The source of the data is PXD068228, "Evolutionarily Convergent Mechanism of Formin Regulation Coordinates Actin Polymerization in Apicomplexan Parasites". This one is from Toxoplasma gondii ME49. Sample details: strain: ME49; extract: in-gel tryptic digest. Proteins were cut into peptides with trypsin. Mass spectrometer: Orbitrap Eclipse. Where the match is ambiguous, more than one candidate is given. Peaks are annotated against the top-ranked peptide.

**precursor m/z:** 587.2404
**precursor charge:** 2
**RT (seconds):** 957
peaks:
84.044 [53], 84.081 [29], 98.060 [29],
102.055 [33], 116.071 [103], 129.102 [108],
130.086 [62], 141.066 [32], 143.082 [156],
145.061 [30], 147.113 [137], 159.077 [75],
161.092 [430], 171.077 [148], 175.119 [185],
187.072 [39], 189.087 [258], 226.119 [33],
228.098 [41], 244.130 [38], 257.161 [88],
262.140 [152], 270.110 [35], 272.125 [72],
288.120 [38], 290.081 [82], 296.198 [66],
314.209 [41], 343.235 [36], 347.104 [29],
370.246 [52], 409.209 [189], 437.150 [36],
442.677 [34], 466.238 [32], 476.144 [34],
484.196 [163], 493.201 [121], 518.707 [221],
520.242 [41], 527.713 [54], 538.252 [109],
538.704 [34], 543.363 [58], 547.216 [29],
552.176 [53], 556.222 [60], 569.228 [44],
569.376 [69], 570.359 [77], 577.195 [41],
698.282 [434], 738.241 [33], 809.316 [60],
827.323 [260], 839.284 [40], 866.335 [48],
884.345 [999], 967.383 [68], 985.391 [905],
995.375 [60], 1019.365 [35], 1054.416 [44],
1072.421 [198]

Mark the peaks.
[(147.113, "y1 +K"), (262.140, "y2 +D"), (409.209, "y3 +F"), (538.252, "y4 +E"), (698.282, "y5 +C(cam)"), (827.323, "y6 +E"), (884.345, "y7 +G"), (442.677, "y7(2+)"), (985.391, "y8 +T"), (493.201, "y8(2+)"), (1072.421, "y9 +S"), (189.087, "b2 +TS"), (129.102, "y1-H2O"), (130.086, "y1-NH3"), (244.130, "y2-H2O"), (520.242, "y4-H2O"), (809.316, "y6-H2O"), (866.335, "y7-H2O"), (967.383, "y8-H2O"), (484.196, "y8-H2O(2+)"), (1054.416, "y9-H2O"), (527.713, "y9-H2O(2+)"), (171.077, "b2-H2O"), (272.125, "b3-H2O"), (161.092, "a2"), (141.066, "internal TG-H2O"), (159.077, "internal TG"), (187.072, "internal GE"), (270.110, "internal TGE-H2O"), (288.120, "internal TGE"), (290.081, "internal EC(cam)"), (347.104, "internal GEC(cam)"), (437.150, "internal C(cam)EF"), (476.144, "internal GEC(cam)E"), (552.176, "internal C(cam)EFD"), (84.044, "imm(E-H2O)"), (84.081, "imm(K-NH3)"), (102.055, "imm(E)")]

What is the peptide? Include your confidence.
#1 TSTGEC(cam)EFDK 0.99

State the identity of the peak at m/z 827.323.
You are looking at y6 at m/z 827.323, which corresponds to the last 6 residues (ECEFDK), charge 1+.

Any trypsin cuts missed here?
Zero missed sites.

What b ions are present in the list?
b2.

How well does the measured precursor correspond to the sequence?
m/z (calc) = 587.2401; error = +0.6 ppm.